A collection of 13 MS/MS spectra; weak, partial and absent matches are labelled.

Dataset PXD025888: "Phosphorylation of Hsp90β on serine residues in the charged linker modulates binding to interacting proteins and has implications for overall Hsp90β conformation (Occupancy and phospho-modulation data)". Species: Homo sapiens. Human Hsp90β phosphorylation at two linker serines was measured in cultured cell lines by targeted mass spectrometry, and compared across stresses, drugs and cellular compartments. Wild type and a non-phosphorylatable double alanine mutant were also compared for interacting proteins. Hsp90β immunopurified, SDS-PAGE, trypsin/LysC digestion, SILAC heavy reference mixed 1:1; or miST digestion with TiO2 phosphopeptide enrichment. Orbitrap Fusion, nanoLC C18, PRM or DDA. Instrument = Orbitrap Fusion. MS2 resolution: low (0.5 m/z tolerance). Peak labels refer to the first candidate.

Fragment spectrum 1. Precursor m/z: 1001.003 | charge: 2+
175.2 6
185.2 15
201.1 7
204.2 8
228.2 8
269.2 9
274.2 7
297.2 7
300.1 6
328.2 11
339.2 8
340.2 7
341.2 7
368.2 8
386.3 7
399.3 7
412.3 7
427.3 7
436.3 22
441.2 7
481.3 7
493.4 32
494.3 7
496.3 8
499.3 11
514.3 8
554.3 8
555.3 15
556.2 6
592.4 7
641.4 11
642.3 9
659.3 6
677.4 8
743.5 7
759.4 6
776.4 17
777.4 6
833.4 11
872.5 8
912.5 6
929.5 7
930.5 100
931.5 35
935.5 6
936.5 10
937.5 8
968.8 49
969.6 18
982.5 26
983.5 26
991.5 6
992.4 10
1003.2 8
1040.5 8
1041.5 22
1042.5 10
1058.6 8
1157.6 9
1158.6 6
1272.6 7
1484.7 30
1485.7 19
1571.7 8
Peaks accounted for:
339.2: y3
436.3: y4
493.4: y5
592.4: y6
776.4: y8
833.4: y9
930.5: y10
1058.6: y11
1157.6: y12
1272.6: y13
1484.7: y15
1571.7: y16
185.2: b2
759.4: y8-NH3
912.5: y10-H2O
1040.5: y11-H2O
1041.5: y11-NH3
412.3: b5-H2O
499.3: b6-H2O
494.3: y5 M+1
777.4: y8 M+1
931.5: y10 M+1
1042.5: y11-NH3 M+1
1158.6: y12 M+1
1485.7: y15 M+1
Top candidate: ALSGTSPDDVQPGPSVGPPSK(+8.01) (very high, 99%)
Calculated monoisotopic mass: 1999.9942 Da

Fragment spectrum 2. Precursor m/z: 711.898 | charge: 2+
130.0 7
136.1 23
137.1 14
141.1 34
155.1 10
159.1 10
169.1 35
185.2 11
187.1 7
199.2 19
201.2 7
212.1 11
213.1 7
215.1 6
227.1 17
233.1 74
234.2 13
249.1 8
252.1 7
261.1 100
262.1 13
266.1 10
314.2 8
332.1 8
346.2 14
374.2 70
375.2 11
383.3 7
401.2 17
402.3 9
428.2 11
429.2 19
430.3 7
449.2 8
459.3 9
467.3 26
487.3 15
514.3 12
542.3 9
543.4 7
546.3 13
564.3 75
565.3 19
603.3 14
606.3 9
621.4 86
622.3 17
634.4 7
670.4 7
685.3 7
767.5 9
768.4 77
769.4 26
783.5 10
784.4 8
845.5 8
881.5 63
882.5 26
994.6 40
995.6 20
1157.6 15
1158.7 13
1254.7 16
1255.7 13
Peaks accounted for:
155.1: y1
212.1: y2
467.3: y5
564.3: y6
621.4: y7
768.4: y8
881.5: y9
994.6: y10
1157.6: y11
1254.7: y12
169.1: b2
266.1: b3
429.2: b4
542.3: b5
449.2: y5-H2O
546.3: y6-H2O
603.3: y7-H2O
249.1: b3-NH3
141.1: a2
401.2: a4
514.3: a5
136.1: Imm-Y
430.3: b4 M+1
565.3: y6 M+1
622.3: y7 M+1
769.4: y8 M+1
882.5: y9 M+1
995.6: y10 M+1
1158.7: y11 M+1
1255.7: y12 M+1
Top candidate: PAPYIIFGPPGTGK(+8.01) (very high, 99%)
Calculated monoisotopic mass: 1421.7798 Da

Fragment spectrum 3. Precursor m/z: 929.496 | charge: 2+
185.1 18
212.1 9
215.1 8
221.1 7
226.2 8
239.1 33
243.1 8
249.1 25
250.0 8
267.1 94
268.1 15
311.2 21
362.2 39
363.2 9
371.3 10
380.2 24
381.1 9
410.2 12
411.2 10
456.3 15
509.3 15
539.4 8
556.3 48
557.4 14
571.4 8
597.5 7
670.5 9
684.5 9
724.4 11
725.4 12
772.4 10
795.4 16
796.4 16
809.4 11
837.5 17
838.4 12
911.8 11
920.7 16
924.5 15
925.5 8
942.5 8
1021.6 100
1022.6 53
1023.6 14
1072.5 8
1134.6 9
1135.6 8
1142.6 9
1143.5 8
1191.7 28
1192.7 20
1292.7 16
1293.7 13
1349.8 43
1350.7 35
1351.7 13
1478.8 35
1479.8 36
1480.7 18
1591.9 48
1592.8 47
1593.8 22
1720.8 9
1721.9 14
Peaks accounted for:
185.1: y1
371.3: y2
597.5: y4
725.4: y5
924.5: y7
1021.6: y8
1134.6: y9
1191.7: y10
1292.7: y11
1349.8: y12
1478.8: y13
1591.9: y14
1720.8: y15
267.1: b2
380.2: b3
509.3: b4
724.4: b7
837.5: b8
249.1: b2-H2O
362.2: b3-H2O
239.1: a2
809.4: a8
796.4: y6 or y14(2+)
920.7: precursor-H2O(2+)
363.2: b3-H2O M+1
925.5: y7 M+1
1022.6: y8 M+1
1135.6: y9 M+1
1192.7: y10 M+1
1293.7: y11 M+1
1350.7: y12 M+1
1479.8: y13 M+1
1592.8: y14 M+1
Top candidate: HEIEGTGLPQAQLLWR(+10.01) (very high, 99%)
Calculated monoisotopic mass: 1856.9773 Da

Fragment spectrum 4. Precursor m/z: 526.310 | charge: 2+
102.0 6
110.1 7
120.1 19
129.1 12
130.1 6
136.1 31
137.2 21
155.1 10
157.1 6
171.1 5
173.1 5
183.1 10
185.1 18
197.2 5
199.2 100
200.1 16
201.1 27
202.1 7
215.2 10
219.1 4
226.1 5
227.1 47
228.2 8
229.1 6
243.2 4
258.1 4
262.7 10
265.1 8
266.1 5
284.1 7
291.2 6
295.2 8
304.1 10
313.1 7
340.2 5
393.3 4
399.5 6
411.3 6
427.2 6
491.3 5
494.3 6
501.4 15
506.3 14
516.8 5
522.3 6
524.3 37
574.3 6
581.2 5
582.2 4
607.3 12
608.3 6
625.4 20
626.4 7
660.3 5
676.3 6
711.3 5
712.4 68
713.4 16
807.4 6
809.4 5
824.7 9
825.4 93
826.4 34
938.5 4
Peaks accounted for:
185.1: y1
313.1: y2
524.3: y4
262.7: y4(2+)
712.4: y6
825.4: y7
938.5: y8
227.1: b2
340.2: b3
295.2: y2-H2O
506.3: y4-H2O
304.1: y5-H2O(2+)
807.4: y7-H2O
199.2: a2
607.3: b6-H2O or y5-H2O
625.4: y5 or b6
713.4: y6 M+1
826.4: y7 M+1
Top candidate: LIISTPNQR(+10.01) (very high, 99%)
Calculated monoisotopic mass: 1050.6061 Da

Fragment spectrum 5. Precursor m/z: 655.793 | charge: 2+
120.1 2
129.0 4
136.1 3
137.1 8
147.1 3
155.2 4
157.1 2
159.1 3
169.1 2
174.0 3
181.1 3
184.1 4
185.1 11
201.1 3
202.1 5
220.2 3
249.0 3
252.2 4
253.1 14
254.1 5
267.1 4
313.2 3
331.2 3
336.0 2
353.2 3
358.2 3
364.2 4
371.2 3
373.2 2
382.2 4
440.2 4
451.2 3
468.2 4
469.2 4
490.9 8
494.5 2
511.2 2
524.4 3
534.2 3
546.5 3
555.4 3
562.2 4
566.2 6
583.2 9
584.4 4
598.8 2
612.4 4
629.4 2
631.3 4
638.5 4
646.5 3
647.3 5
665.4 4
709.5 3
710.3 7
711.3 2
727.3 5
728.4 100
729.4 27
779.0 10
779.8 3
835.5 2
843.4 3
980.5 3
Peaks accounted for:
371.2: y2
631.3: y4
728.4: y5
843.4: y6
980.5: y7
202.1: b2
331.2: b3
468.2: b4
583.2: b5
353.2: y2-H2O
710.3: y5-H2O
184.1: b2-H2O
313.2: b3-H2O
451.2: b4-NH3
566.2: b5-NH3
174.0: a2
440.2: a4
185.1: y1 or b2-NH3
136.1: Imm-Y
159.1: Imm-W
584.4: b5 M+1
729.4: y5 M+1
Top candidate: NSEHDPPYWR(+10.01) (very high, 99%)
Calculated monoisotopic mass: 1309.5715 Da

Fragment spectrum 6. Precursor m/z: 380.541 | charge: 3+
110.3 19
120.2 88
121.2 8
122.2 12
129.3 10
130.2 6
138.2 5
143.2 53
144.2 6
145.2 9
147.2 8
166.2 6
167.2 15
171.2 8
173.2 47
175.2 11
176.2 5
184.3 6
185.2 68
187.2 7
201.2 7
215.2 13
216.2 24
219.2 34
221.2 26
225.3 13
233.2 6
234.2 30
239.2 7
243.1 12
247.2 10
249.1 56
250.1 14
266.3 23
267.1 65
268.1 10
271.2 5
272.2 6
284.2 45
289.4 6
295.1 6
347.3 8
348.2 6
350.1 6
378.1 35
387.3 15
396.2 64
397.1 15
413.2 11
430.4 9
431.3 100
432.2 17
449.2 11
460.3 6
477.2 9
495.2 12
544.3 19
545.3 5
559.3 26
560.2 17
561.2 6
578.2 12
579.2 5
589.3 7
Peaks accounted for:
185.2: y1
284.2: y2
431.3: y3
216.2: y3(2+)
544.3: y4
267.1: b2
396.2: b3
495.2: b4
413.2: y3-H2O
249.1: b2-H2O
378.1: b3-H2O
477.2: b4-H2O
120.2: Imm-F
397.1: b3 M+1
432.2: y3 M+1
545.3: y4 M+1
Top candidate: EHEVTIFVR(+10.01) (very high, 99%)
Calculated monoisotopic mass: 1138.6010 Da

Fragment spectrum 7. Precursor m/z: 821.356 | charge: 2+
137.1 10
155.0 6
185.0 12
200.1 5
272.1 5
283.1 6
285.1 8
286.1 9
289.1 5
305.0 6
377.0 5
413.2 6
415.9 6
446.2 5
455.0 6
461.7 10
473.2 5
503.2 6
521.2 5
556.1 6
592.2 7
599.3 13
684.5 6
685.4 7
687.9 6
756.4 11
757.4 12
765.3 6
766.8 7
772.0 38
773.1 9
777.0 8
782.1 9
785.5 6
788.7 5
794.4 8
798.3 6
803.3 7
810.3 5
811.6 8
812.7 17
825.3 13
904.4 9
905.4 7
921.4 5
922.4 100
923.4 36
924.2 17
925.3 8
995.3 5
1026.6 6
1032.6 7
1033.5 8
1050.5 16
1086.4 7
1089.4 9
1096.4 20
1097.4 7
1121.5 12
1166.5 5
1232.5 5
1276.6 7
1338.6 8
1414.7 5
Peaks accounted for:
185.0: y1
286.1: y2
599.3: y5
825.3: y7
413.2: y7(2+)
922.4: y8
461.7: y8(2+)
1050.5: y9
1121.5: y10
305.0: b3
521.2: b5
592.2: b6
904.4: y8-H2O
1032.6: y9-H2O
1033.5: y9-NH3
1232.5: y11-H2O
503.2: b5-H2O
1338.6: b13-H2O
923.4: y8 M+1
Top candidate: SGC(+57.02)SEAQPPESPETR(+10.01) (very high, 99%)
Calculated monoisotopic mass: 1640.6976 Da

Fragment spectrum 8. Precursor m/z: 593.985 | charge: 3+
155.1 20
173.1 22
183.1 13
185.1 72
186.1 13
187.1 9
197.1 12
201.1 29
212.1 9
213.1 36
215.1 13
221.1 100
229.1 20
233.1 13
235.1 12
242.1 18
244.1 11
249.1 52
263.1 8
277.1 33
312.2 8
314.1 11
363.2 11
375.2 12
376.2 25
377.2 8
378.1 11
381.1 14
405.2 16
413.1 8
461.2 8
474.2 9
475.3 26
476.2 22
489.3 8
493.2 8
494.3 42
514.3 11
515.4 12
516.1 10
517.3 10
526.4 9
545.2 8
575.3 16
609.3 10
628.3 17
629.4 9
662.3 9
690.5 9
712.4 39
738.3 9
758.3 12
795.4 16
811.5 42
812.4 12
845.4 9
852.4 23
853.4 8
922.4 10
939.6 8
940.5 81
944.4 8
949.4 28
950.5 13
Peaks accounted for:
155.1: y1
242.1: y2
405.2: y3
476.2: y4
575.3: y5
738.3: y6
795.4: y7
852.4: y8
949.4: y9
475.3: y9(2+)
213.1: b2
376.2: b3
489.3: b4
493.2: b9(2+)
185.1: a2
461.2: a4
377.2: b3 M+1
853.4: y8 M+1
950.5: y9 M+1
Top candidate: LVYLVENPGGYVAYSK(+8.01) (very high, 99%)
Calculated monoisotopic mass: 1778.9334 Da

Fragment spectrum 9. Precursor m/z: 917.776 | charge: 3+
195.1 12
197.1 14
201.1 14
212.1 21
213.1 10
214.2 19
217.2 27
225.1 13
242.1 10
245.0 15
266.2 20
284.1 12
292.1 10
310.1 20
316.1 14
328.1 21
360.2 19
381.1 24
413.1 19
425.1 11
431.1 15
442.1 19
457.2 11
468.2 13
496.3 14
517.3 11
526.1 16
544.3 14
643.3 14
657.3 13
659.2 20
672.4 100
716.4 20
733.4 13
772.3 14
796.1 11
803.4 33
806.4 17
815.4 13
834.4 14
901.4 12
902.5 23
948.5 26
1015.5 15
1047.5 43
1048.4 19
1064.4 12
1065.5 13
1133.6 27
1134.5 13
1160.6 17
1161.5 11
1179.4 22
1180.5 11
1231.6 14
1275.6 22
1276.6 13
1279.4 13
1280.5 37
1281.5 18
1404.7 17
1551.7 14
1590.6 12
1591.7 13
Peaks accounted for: nothing assigned
Top candidate: no peptide assigned

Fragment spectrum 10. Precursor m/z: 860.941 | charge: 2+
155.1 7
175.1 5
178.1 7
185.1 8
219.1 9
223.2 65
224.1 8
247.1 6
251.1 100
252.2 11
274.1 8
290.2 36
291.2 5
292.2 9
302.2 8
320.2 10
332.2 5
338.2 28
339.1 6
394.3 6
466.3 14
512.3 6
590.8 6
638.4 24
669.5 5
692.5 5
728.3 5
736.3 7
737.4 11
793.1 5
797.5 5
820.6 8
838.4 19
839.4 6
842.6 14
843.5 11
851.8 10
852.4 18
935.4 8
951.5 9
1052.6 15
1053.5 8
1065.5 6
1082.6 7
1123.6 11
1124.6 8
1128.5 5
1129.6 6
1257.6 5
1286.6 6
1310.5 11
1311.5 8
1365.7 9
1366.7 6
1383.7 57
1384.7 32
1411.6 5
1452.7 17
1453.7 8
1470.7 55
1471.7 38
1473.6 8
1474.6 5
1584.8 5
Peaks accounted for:
155.1: y1
292.2: y2
466.3: y4
638.4: y6
737.4: y7
838.4: y8
951.5: y9
1052.6: y10
1123.6: y11
1286.6: y12
1383.7: y13
692.5: y13(2+)
1470.7: y14
251.1: b2
338.2: b3
669.5: b6
274.1: y2-H2O
820.6: y8-H2O
1365.7: y13-H2O
1452.7: y14-H2O
320.2: b3-H2O
1065.5: b10-H2O
1411.6: b14-H2O
223.2: a2
851.8: precursor-H2O(2+)
839.4: y8 M+1
1053.5: y10 M+1
1124.6: y11 M+1
1384.7: y13 M+1
1453.7: y14-H2O M+1
1471.7: y14 M+1
Top candidate: HLSPYATLTVGDSSHK(+8.01) (very high, 99%)
Calculated monoisotopic mass: 1719.8671 Da

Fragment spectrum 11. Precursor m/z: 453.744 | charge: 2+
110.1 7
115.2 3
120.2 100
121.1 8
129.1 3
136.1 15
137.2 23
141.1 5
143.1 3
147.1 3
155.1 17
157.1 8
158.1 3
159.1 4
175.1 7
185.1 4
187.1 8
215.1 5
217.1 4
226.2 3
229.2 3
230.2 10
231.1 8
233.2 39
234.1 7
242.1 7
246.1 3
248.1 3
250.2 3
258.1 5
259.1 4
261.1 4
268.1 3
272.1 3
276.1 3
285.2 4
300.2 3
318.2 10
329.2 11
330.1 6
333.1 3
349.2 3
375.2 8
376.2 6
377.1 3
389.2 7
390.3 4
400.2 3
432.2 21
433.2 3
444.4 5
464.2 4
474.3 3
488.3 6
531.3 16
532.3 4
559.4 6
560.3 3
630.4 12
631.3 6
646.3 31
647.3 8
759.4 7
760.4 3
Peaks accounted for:
155.1: y1
318.2: y2
375.2: y3
432.2: y4
531.3: y5
646.3: y6
759.4: y7
261.1: b2
532.3: b5
137.2: y1-H2O
300.2: y2-H2O
233.2: a2
136.1: Imm-Y
433.2: y4 M+1
647.3: y6 M+1
760.4: y7 M+1
Top candidate: FIDVGGYK(+8.01) (very high, 99%)
Calculated monoisotopic mass: 905.4738 Da

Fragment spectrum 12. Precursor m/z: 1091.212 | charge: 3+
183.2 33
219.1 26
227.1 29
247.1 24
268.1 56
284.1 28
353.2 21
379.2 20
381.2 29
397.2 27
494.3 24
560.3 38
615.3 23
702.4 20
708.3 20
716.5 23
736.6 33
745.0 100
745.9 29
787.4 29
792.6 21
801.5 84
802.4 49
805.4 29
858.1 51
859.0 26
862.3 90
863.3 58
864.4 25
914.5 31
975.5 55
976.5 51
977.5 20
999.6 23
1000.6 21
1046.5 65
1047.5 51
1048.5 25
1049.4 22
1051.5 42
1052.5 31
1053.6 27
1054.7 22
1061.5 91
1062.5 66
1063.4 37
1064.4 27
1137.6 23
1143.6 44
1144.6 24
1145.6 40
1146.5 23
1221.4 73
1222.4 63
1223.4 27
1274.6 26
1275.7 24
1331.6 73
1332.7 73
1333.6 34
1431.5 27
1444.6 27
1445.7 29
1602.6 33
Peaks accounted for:
268.1: y2
397.2: y3
560.3: y4
805.4: y6
862.3: y7
975.5: y8
1046.5: y9
1145.6: y10
1274.6: y11
1331.6: y12
1444.6: y13
1221.4: b11
1431.5: b13
716.5: b13(2+)
745.0: b14(2+)
801.5: b15(2+)
858.1: b16(2+)
914.5: b17(2+)
999.6: b19(2+)
379.2: y3-H2O
863.3: y7 M+1
1047.5: y9 M+1
1146.5: y10 M+1
1222.4: b11 M+1
1275.7: y11 M+1
1332.7: y12 M+1
1445.7: y13 M+1
Top candidate: SANYC(+57.02)HTSQGDPIGLILLGEVALGNMYELK(+8.01) (very high, 99%)
Calculated monoisotopic mass: 3270.6144 Da

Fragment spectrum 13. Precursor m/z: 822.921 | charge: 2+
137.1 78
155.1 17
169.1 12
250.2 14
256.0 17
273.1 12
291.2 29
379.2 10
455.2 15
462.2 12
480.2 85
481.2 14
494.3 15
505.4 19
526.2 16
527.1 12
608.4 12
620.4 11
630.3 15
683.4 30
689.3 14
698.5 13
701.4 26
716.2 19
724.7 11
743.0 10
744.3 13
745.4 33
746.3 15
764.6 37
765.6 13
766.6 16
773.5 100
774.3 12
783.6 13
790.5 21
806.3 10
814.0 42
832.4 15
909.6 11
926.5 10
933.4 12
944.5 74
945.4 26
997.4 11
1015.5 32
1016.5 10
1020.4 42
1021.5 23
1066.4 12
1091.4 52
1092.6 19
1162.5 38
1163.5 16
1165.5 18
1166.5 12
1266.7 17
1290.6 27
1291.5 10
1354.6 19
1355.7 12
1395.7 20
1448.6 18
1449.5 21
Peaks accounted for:
480.2: y4
608.4: y5
745.4: y6
832.4: y7
933.4: y8
1020.4: y9
1091.4: y10
1162.5: y11
1290.6: y12
1448.6: y14
724.7: y14(2+)
773.5: y15(2+)
1165.5: b12
462.2: y4-H2O
169.1: a2
455.2: a5
526.2: a6
814.0: precursor-H2O(2+)
481.2: y4 M+1
746.3: y6 M+1
1021.5: y9 M+1
1092.6: y10 M+1
1163.5: y11 M+1
1166.5: b12 M+1
1291.5: y12 M+1
Top candidate: VPGTQAASTSHQPPTR(+10.01) (very high, 99%)
Calculated monoisotopic mass: 1643.8255 Da